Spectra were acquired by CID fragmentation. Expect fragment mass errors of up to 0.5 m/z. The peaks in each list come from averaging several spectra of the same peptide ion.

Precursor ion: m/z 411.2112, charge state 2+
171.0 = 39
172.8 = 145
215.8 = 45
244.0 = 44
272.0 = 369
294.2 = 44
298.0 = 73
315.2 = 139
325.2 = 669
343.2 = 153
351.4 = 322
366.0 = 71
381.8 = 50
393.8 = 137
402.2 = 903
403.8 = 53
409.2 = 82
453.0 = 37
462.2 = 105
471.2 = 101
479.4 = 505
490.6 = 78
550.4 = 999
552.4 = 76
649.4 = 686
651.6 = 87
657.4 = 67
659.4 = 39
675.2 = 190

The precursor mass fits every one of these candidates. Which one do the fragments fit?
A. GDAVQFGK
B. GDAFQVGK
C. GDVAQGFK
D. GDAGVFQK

C, that is, GDVAQGFK.

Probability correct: 0.99
Fragment annotation: {"550.4": "y5", "402.2": "parent-H2O++", "649.4": "y6", "325.2": "y6++ or b4-H2O", "479.4": "y4", "272.0": "b3", "351.4": "y3", "675.2": "b7", "343.2": "b4", "172.8": "b2", "315.2": "a4", "462.2": "y4-NH3", "471.2": "b5", "657.4": "b7-H2O", "244.0": "a3", "294.2": "y2"}